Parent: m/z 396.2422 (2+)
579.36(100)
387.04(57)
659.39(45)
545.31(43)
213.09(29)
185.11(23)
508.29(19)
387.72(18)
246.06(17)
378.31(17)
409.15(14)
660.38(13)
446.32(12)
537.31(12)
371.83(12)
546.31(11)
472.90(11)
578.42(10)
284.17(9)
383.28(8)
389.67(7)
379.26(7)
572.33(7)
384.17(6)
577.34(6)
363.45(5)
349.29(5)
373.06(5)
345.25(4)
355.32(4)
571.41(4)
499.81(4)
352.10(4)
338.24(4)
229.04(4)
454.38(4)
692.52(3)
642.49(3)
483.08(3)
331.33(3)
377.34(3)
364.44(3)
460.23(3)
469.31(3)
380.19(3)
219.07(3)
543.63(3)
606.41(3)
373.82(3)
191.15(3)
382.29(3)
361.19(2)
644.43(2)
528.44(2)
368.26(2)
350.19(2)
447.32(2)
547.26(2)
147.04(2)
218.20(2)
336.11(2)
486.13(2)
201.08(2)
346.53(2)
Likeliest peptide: VLAVAYR, good, 95%
Modified residues: none
Monoisotopic mass: 790.4701 Da
Backbone bonds with an ion: 4 of 6
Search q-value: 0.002
Order not shown by the fragments: V1-L2, Y6-R7
Fragment annotation:
y5: 579.36
parent-18(2+): 387.04
b2: 213.09
a2: 185.11
y4: 508.29
y3: 409.15
b3: 284.17
b4: 383.28
y2: 338.24
b5: 454.38

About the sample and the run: Recorded for this sample: run type: fraction series; organism: Methanosaeta and Candidatus Velamenicoccus archaeovorus (enrichment culture); material: cells; medium: methanogenic medium with limonene as carbon source; extract: 10 000 S pellet (10kS cells); fraction: gel slice 01. Protein digestion was performed with trypsin. Fragmentation: CID; instrument: LTQ Orbitrap Velos. MS2 resolution: low (0.5 m/z tolerance).